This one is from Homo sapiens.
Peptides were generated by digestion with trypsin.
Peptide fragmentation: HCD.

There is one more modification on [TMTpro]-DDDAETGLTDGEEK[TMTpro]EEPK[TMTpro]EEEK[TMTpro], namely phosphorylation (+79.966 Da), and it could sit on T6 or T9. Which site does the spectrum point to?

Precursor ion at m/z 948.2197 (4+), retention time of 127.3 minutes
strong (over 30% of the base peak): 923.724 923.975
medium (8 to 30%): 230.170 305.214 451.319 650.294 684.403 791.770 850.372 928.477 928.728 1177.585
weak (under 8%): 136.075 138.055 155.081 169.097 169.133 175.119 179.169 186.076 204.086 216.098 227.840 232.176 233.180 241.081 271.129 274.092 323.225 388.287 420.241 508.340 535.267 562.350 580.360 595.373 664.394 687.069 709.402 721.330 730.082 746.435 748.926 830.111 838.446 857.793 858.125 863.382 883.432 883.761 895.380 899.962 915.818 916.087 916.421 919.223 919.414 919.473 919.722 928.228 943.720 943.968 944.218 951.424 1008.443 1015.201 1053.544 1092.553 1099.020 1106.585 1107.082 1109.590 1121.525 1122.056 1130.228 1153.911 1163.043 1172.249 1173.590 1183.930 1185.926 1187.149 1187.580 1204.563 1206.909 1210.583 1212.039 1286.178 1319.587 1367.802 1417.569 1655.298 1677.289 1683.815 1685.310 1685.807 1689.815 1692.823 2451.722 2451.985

ion(s): b6 at 951.424, b7 at 1008.443 and b8 at 1121.525 | fits: T9 | does not fit: T6. The site is T9, and the peptide is written [TMTpro]-DDDAETGLT[Phospho]DGEEK[TMTpro]EEPK[TMTpro]EEEK[TMTpro].

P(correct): 0.99
Matched peaks: {"whole tag": 305.214, "b1": 420.241, "y1": 451.319, "b2": 535.267, "y2-H2O": 562.350, "y2": 580.360, "b3": 650.294, "y6++": 684.403, "y3": 709.402, "b4": 721.330, "y7++": 748.926, "y12+++": 791.770, "y13+++": 830.111, "y4": 838.446, "b5": 850.372, "prec-H3PO4++++": 923.724, "prec-H3PO4++++ 13C": 923.975, "prec-H2O++++": 943.720, "prec-NH3++++": 943.968, "prec-NH3++++ 13C": 944.218, "b6": 951.424, "b7": 1008.443, "b8": 1121.525, "b16-H3PO4++": 1163.043, "y12++": 1187.149, "b9-H3PO4": 1204.563, "b16++": 1212.039, "y14-H3PO4++": 1286.178, "b10-H3PO4": 1319.587, "y6": 1367.802, "b10": 1417.569, "y21-NH3++": 1677.289, "y21++": 1685.807}